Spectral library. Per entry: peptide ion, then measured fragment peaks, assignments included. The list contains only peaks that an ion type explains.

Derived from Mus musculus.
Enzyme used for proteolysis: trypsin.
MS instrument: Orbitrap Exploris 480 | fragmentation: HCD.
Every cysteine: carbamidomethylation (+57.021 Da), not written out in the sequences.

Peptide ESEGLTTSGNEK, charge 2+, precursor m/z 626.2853
129.102=11 <y1-H2O>
130.086=5 <y1-NH3>
147.113=11 <y1>
187.071=35 <internal EG>
189.087=20 <a2>
199.071=34 <b2-H2O>
217.082=16 <b2>
258.144=6 <y2-H2O>
272.158=5 <internal GLT>
274.104=11 <internal SEG>
276.155=6 <y2>
328.114=17 <b3-H2O>
385.135=33 <b4-H2O>
390.199=8 <y3>
447.219=23 <y4>
517.227=5 <y5-NH3>
534.251=42 <y5>
599.270=7 <b6-H2O>
618.277=5 <y6-NH3>
635.299=55 <y6>
719.326=5 <y7-NH3>
736.346=100 <y7>
849.430=14 <y8>
906.451=42 <y9>
1017.479=6 <y10-H2O>
1035.495=11 <y10>
Conf.: high

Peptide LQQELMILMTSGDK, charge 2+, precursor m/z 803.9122
129.102=38 <y1-H2O>
147.113=27 <y1>
225.123=41 <b2-NH3>
240.098=23 <internal QE-H2O>
242.150=100 <b2>
258.109=29 <internal QE>
358.215=20 <internal LMI>
370.208=23 <b3>
371.191=26 <internal QEL>
406.193=35 <y4>
482.226=27 <b4-NH3>
507.240=57 <y5>
638.280=75 <y6>
674.340=22 <y12-H2O^2>
751.365=77 <y7>
864.450=65 <y8>
995.489=79 <y9>
1108.573=53 <y10>
1237.618=39 <y11>
1348.653=27 <y12-NH3>
1365.677=45 <y12>
Conf.: high